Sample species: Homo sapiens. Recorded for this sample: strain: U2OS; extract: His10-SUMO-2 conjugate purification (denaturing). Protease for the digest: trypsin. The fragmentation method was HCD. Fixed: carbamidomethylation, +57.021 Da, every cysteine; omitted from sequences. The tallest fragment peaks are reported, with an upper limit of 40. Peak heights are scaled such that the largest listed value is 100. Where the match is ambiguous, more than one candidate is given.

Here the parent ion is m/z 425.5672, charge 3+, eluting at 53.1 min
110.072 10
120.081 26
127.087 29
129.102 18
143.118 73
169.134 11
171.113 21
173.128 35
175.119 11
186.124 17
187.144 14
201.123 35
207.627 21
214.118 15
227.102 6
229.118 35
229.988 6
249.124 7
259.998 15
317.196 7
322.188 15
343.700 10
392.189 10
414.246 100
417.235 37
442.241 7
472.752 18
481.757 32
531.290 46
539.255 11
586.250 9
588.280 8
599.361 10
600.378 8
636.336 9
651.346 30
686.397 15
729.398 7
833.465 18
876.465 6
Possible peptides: {"[Carbamyl]-GIVEFSGKPAAR": "near certain, 99%"}
Mods: carbamylation on the N-terminus | Chemical formula: C56H91N17O17 | Error: +1.5 ppm | Backbone bonds with an ion: 8 of 11 | Source protein: Non-POU domain-containing octamer-binding protein (NONO, Q15233) | Residues: 191-202 | Taxon: Homo sapiens | Observed mass: 1273.680 Da | Stretches of unproven order: G1-I2, G7-K8
Explained peaks:
mz,ion
175.119,y1
317.196,y3
414.246,y4
207.627,y4^2
599.361,y6
686.397,y7
343.700,y7^2
833.465,y8
417.235,y8^2
481.757,y9^2
531.290,y10^2
214.118,b2
472.752,y9-H2O^2
186.124,a2
201.123,internal-VE-CO
229.118,internal-VE
120.081,Imm-F